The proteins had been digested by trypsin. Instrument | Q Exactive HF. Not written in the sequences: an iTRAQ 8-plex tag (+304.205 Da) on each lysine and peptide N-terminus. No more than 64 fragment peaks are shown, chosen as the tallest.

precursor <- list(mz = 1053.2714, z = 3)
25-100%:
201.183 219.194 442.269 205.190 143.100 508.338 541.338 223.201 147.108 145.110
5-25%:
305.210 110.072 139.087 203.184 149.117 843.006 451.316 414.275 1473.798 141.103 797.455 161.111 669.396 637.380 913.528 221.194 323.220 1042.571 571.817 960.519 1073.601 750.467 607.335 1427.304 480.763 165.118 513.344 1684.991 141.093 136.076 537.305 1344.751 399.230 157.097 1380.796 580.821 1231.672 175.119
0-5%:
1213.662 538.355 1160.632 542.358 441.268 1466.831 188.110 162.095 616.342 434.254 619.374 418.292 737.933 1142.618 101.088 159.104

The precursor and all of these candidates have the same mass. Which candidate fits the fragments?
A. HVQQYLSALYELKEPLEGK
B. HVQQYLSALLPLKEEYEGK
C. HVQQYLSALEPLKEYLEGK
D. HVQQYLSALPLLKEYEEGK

HVQQYLSALEPLKEYLEGK, labeled C.

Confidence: 0.99
Fragment matches:
- y1, 451.316
- y2, 508.338
- y3, 637.380
- y4, 750.467
- y5, 913.528
- y6, 1042.571
- y7++, 737.933
- y9, 1684.991
- y9++, 843.006
- b1, 442.269
- b2, 541.338
- b3, 669.396
- b4, 797.455
- b4++, 399.230
- b5, 960.519
- b5++, 480.763
- b6, 1073.601
- b6++, 537.305
- b7, 1160.632
- b7++, 580.821
- b8, 1231.672
- b8++, 616.342
- b9, 1344.751
- b10, 1473.798
- y3-H2O, 619.374
- b7-H2O, 1142.618
- b7-H2O++, 571.817
- b8-H2O, 1213.662
- b8-H2O++, 607.335
- a1, 414.275
- a2, 513.344
- imm. H, 110.072
- imm. Y, 136.076
- intact tag, 305.210